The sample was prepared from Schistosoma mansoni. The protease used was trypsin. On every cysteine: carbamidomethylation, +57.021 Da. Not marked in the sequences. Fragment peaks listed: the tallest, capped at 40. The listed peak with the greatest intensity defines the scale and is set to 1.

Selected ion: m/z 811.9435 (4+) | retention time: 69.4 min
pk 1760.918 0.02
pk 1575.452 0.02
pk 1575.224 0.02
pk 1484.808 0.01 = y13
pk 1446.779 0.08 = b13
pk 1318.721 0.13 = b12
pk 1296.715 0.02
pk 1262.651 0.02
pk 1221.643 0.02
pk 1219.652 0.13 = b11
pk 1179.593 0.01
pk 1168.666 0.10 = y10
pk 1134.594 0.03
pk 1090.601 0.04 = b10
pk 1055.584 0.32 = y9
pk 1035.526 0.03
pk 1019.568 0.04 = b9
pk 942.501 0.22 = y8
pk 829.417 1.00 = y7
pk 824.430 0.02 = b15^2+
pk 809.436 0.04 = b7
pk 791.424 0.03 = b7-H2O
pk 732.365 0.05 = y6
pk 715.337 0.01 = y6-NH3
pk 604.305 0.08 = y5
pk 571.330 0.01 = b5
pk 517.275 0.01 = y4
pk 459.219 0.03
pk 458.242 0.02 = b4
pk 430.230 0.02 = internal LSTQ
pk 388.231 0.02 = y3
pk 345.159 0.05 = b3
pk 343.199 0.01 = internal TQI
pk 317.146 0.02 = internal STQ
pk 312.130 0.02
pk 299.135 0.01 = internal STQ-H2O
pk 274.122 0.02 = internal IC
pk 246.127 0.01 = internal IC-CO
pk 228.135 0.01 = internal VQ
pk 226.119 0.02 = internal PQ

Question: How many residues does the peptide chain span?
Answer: 29 amino acid residues.

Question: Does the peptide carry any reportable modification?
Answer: None to report.

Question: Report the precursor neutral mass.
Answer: Taking the proton mass 1.00728 off the m/z and then multiplying by 4 gives 3243.745 Da.

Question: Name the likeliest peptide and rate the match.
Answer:
- AICILTHPIAEVQNSLSTQIIIPQSEVNR (very strong)

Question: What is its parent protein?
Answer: Rab GDP dissociation inhibitor (G4VC26), residues 304 to 332.